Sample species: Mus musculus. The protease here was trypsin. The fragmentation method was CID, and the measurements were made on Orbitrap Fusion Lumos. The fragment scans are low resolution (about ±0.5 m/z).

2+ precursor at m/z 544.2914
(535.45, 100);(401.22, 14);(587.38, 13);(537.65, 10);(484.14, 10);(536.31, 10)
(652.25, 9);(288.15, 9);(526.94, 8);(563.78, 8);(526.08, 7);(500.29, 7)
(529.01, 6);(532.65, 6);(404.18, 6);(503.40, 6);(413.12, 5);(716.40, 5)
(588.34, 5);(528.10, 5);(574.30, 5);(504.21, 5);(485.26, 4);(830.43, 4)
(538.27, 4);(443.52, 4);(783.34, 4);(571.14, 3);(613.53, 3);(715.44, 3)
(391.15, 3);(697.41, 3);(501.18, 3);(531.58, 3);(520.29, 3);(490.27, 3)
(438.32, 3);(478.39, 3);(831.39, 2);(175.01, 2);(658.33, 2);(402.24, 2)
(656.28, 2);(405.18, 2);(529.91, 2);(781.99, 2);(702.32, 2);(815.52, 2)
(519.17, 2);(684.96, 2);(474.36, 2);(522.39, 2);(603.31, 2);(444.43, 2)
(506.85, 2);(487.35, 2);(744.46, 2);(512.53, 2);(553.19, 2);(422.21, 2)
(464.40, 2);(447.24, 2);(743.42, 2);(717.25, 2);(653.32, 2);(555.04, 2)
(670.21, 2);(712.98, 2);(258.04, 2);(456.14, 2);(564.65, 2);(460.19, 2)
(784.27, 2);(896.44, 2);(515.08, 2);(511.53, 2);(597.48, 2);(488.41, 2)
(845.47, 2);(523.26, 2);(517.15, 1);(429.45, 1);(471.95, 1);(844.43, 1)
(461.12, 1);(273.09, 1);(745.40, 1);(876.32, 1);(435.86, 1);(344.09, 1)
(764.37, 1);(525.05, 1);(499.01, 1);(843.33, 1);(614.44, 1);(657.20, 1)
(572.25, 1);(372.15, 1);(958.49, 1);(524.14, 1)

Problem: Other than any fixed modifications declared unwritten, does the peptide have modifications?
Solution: No, there is none to report.

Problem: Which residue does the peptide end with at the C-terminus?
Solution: Arginine, R.

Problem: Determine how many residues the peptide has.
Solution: The peptide is 9 residues long.

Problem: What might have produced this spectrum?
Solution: EDKTLQTPR
Reliability: 95%

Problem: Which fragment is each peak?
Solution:
ion	m/z
y1	175.01
b5	587.38
y4-NH3	484.14
parent-H2O++	535.45
y4-NH3 iso1	485.26
b5 iso1	588.34